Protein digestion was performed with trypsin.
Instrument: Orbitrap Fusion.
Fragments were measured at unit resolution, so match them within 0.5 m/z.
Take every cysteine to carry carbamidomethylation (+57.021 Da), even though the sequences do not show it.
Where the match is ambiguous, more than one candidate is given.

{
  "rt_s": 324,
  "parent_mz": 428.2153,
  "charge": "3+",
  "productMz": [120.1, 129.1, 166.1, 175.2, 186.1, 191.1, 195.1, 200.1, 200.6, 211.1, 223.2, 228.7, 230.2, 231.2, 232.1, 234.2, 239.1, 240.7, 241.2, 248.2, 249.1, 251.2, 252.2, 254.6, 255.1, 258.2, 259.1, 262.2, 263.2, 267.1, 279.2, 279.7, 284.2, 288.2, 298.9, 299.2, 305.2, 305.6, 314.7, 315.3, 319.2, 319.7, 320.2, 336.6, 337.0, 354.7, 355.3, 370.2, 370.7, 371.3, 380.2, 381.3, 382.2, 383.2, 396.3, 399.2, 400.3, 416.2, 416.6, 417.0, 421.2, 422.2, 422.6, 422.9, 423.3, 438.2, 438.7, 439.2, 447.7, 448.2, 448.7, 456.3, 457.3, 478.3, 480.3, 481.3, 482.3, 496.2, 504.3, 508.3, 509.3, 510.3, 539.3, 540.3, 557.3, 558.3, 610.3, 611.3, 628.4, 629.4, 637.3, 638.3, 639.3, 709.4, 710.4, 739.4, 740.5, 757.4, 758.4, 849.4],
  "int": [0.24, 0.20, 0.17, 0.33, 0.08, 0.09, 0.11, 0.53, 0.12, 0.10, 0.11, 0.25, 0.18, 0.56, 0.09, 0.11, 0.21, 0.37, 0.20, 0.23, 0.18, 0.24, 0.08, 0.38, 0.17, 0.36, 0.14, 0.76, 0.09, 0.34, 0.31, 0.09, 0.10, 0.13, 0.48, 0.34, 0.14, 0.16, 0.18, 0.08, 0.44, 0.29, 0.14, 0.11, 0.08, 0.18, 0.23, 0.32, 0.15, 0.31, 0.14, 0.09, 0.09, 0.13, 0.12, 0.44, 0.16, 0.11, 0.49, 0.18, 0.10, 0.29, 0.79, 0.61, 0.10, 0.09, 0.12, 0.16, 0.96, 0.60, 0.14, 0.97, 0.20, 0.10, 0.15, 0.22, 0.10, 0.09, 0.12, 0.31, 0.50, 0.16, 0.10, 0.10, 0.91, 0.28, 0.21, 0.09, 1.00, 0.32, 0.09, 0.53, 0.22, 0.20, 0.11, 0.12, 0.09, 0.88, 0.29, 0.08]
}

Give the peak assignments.
imm(F) (120.1); y1 (175.2); y3++ (200.1); a2 (248.2); b2-H2O (258.2); y2 (262.2); y5++ (279.2); y8+++ (298.9); y6++ (314.7); y3-NH3 (382.2); y3 (399.2); y3 isotope (400.3); precursor-H2O+++ (422.6); y4-H2O (438.2); y8++ (447.7); y4 (456.3); y4 isotope (457.3); y9++ (504.3); b4-H2O (508.3); b4-NH3 (509.3); b4-NH3 isotope (510.3); y5 (557.3); y5 isotope (558.3); y6 (628.4); y6 isotope (629.4); y7 (757.4); y7 isotope (758.4)

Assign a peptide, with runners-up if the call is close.
QFIHEATGHSR
Confidence in the match: 0.99

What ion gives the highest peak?
m/z 628.4: y6, the last 6 residues (ATGHSR), charge 1+.

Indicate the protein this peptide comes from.
Malate dehydrogenase (mdh, A9A450), residues 152 to 162.